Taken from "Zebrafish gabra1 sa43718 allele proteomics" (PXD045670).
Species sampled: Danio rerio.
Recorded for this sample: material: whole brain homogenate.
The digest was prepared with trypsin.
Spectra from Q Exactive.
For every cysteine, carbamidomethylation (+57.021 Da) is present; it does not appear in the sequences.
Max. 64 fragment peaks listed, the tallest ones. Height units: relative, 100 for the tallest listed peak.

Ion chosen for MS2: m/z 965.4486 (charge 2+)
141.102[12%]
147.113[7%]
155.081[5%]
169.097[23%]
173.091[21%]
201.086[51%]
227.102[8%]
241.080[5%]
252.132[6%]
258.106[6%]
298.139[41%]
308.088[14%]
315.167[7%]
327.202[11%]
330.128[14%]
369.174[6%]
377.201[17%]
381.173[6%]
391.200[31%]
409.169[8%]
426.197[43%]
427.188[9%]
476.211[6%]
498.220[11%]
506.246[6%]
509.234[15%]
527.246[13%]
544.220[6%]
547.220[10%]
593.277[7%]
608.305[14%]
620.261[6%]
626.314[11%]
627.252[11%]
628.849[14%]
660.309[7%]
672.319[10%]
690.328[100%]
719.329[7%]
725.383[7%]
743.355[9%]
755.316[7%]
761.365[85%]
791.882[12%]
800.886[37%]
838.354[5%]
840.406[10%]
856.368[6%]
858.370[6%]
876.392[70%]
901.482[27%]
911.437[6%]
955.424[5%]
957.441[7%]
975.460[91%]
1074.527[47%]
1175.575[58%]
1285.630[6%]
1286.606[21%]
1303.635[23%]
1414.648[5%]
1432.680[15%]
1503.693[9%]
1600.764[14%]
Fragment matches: 141.10 int(PA-CO), 147.11 y1, 169.10 int(PA), 173.09 a2, 201.09 b2, 227.10 int(EP), 258.11 int(EQ), 298.14 int(EPA), 330.13 b3, 377.20 y3, 409.17 b4-H2O, 426.20 int(PAEQ), 498.22 b5, 506.25 y4, 527.25 int(PAEQT), 544.22 int(PSETE), 593.28 y5, 626.31 int(PAEQTV), 672.32 y6-H2O, 690.33 y6, 743.36 y7-H2O, 755.32 b7, 761.37 y7, 791.88 y15-H2O^2, 800.89 y15^2, 838.35 b8-H2O, 856.37 b8, 876.39 y8, 955.42 b9, 957.44 y9-H2O, 975.46 y9, 1074.53 y10, 1175.58 y11, 1285.63 y12-H2O, 1286.61 y12-NH3, 1303.64 y12, 1432.68 y13, 1600.76 y15
Top candidate: AEEPAEQTVVDAPSETEK 99%
PTMs: none
Monoisotopic mass: 1928.8851 Da
Precursor mass error: -1.3 ppm
Intensity explained: 78%
Backbone bonds with an ion: 14 of 17
Taxon: Danio rerio
Observed mass: 1928.883 Da
Order taken from the database: A1-E2, P4-A5, T16-E17